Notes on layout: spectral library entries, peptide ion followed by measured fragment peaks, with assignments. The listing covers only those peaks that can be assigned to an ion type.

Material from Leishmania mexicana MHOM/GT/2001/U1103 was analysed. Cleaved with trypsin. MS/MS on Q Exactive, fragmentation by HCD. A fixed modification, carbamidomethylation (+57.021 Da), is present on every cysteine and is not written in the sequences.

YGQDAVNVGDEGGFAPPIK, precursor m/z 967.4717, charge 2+
183.149	5	int(PI-CO)
186.087	3	int(GQ)
186.124	2	int(VN-CO)
187.072	3	int(DA)
193.097	2	a2
195.113	2	int(PP)
211.144	2	int(PI)
214.119	3	int(VN)
221.092	5	b2
244.092	7	int(QD)
260.197	3	y2
286.140	5	int(DAV)
301.114	7	int(GQD)
308.196	7	int(PPI)
315.131	5	int(QDA)
349.149	6	b3
357.249	16	y3
372.153	3	int(GQDA)
436.292	8	y4-H2O
446.165	4	b4-H2O
447.152	3	b4-NH3
454.302	100	y4
464.176	7	b4
507.221	3	a5
517.202	2	b5-H2O
525.338	9	y5
535.217	6	b5
731.303	3	b7-NH3
748.329	3	b7
786.452	5	y8
915.494	6	y9
1030.525	2	y10
1087.541	17	y11
1186.610	4	y12
1300.653	9	y13
1399.710	3	y14
Match confidence: 99%